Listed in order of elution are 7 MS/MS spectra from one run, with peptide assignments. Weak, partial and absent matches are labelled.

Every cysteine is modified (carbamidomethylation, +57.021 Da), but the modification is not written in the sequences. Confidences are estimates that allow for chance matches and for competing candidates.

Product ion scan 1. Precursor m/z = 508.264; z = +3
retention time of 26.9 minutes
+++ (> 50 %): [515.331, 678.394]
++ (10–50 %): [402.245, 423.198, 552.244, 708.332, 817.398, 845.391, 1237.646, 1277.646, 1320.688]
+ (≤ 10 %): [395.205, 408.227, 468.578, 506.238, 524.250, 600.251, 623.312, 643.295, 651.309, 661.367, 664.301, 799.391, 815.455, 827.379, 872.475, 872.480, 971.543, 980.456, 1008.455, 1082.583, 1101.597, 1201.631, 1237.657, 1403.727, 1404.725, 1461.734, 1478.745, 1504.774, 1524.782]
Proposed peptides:
* TTTHE(-18.01)VGHYLNLR | unlikely
* TTT(-18.01)HEVGHYLNLR | unlikely
* TT(-18.01)THEVGHYLNLR | unlikely
* T(-18.01)TTHEVGHYLNLR | unlikely
These differ only in where the modification sits.
Peak annotations, taking the likeliest candidate: 402.245 (y3+) | 515.331 (y4+) | 678.394 (y5+) | 815.455 (y6+) | 408.227 (y6++) | 872.475 (y7+) | 971.543 (y8+) | 1082.583 (y9+) | 1320.688 (y11+) | 552.244 (b5+) | 651.309 (b6+) | 708.332 (b7+) | 845.391 (b8+) | 423.198 (b8++) | 1008.455 (b9+) | 661.367 (y5-NH3+) | 1201.631 (y10-H2O+) | 1403.727 (y12-H2O+) | 827.379 (b8-H2O+) | 524.250 (a5+) | 623.312 (a6+) | 817.398 (a8+) | 980.456 (a9+)

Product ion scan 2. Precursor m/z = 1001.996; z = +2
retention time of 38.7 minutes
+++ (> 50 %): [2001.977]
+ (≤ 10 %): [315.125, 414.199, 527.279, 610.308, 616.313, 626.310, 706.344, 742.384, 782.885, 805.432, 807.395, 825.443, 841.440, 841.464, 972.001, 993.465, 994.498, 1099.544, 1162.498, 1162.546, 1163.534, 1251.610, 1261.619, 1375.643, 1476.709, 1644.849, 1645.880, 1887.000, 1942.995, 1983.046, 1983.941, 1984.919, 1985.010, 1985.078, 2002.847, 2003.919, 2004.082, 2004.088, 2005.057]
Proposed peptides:
* ANQ(+0.98)VITNVPNIDM(+15.99)NSDLK | possible
* AN(+0.98)QVITNVPNIDM(+15.99)NSDLK | possible
These differ only in where the modification sits.
Peak annotations, taking the likeliest candidate: 1162.546 (y10+) | 1261.619 (y11+) | 1375.643 (y12+) | 1476.709 (y13+) | 315.125 (b3+) | 414.199 (b4+) | 527.279 (b5+) | 742.384 (b7+) | 841.440 (b8+) | 610.308 (b6-H2O+) | 993.465 (parent-NH3++)

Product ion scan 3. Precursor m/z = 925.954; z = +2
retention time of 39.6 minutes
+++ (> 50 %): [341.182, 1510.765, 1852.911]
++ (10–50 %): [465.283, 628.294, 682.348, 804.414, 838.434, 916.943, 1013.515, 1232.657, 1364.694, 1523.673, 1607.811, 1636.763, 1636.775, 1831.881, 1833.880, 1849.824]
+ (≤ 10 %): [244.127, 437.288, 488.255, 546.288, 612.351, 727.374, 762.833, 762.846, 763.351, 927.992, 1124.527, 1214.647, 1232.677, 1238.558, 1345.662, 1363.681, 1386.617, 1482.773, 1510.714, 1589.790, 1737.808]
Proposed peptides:
* ITLHFDSTNFEGNVQ(+0.98)K | possible
* ITLHFDSTNFEGN(+0.98)VQK | unlikely
These differ only in where the modification sits.
Peak annotations, taking the likeliest candidate: 546.288 (y5+) | 1124.527 (y10+) | 1386.617 (y12+) | 1523.673 (y13+) | 1636.763 (y14+) | 1737.808 (y15+) | 465.283 (b4+) | 612.351 (b5+) | 727.374 (b6+) | 437.288 (a4+) | 916.943 (parent-H2O++)

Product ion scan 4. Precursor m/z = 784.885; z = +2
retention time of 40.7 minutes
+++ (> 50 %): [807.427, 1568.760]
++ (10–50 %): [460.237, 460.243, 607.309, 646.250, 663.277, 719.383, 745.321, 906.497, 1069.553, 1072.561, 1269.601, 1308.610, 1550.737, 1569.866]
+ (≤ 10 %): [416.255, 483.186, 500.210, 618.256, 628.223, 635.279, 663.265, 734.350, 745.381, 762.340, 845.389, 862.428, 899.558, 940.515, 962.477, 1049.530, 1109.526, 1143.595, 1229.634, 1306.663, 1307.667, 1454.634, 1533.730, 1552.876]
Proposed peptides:
* VGN(+0.98)NNYVSIFPESK | possible
* VGNN(+0.98)NYVSIFPESK | unlikely
* VGNNN(+0.98)YVSIFPESK | unlikely
These differ only in where the modification sits.
Peak annotations, taking the likeliest candidate: 460.243 (y4+) | 607.309 (y5+) | 807.427 (y7+) | 906.497 (y8+) | 1069.553 (y9+) | 500.210 (b5+) | 663.277 (b6+) | 762.340 (b7+) | 962.477 (b9+) | 1109.526 (b10+) | 483.186 (b5-NH3+) | 646.250 (b6-NH3+) | 745.321 (b7-NH3+) | 635.279 (a6+) | 734.350 (a7+) | 1568.760 (parent+)

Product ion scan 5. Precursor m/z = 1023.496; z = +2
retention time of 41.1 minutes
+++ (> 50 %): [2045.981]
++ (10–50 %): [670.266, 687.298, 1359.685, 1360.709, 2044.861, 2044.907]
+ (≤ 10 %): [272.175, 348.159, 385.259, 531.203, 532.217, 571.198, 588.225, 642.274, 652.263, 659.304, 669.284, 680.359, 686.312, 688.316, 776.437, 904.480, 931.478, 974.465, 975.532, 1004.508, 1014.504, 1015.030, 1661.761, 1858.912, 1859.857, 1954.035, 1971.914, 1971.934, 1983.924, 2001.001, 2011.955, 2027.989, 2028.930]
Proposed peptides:
* VSNN(+0.98)N(+0.98)GVPTADAGADYIIPR | unlikely
* VSN(+0.98)NN(+0.98)GVPTADAGADYIIPR | unlikely
* VSN(+0.98)N(+0.98)NGVPTADAGADYIIPR | unlikely
These differ only in where the modification sits.
Peak annotations, taking the likeliest candidate: 272.175 (y2+) | 385.259 (y3+) | 776.437 (y6+) | 904.480 (y8+) | 975.532 (y9+) | 1359.685 (y13+) | 680.359 (y13++) | 1859.857 (y18+) | 531.203 (b5+) | 588.225 (b6+) | 687.298 (b7+) | 1661.761 (b17+) | 571.198 (b6-NH3+) | 669.284 (b7-H2O+) | 670.266 (b7-NH3+) | 659.304 (a7+) | 1014.504 (parent-H2O++) | 2045.981 (parent+)

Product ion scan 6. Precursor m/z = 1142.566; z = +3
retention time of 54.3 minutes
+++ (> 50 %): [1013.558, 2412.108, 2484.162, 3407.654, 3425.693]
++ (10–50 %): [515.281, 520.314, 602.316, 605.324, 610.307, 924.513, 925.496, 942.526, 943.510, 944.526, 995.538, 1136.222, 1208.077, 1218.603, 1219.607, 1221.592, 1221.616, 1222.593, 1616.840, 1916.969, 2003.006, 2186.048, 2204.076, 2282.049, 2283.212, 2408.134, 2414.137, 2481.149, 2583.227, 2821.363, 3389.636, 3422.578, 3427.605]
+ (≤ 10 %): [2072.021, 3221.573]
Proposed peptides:
* ISNSILNTVAPNSSAFIDASSNPEYN(+0.98)LSTNVGK | possible
* ISNSILNTVAPNSSAFIDASSNPEYNLSTNVGK selected as M+1 | unlikely
* ISNSILNTVAPNSSAFIDASSN(+0.98)PEYNLSTNVGK | unlikely
Peak annotations, taking the likeliest candidate: 605.324 (y6+) | 1222.593 (y11+) | 2484.162 (y24+) | 2583.227 (y25+) | 515.281 (b5+) | 942.526 (b9+) | 1013.558 (b10+) | 1616.840 (b16+) | 2003.006 (b20+) | 2204.076 (b22+) | 2821.363 (b27+) | 924.513 (b9-H2O+) | 925.496 (b9-NH3+) | 995.538 (b10-H2O+) | 2072.021 (b21-H2O+) | 2186.048 (b22-H2O+)

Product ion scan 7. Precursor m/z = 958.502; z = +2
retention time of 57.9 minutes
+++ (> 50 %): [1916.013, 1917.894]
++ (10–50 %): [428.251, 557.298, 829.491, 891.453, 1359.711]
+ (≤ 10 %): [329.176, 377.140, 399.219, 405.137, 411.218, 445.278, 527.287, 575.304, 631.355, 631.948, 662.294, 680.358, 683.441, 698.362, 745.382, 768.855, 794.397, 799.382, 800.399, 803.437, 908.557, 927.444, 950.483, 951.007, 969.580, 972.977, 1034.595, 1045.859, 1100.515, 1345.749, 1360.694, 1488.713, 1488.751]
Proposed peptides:
* TNLVQ(+0.98)PFQDQIWNAIK | probable
Peak annotations: 445.278 (y4+) | 631.355 (y5+) | 1359.711 (y11+) | 680.358 (y11++) | 1488.751 (y12+) | 428.251 (b4+) | 557.298 (b5+) | 411.218 (b4-NH3+)

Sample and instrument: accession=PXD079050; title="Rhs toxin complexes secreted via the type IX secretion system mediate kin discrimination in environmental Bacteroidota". organism=Chryseobacterium nematophagum. The protein sample was treated with trypsin for digestion. Spectra from timsTOF HT.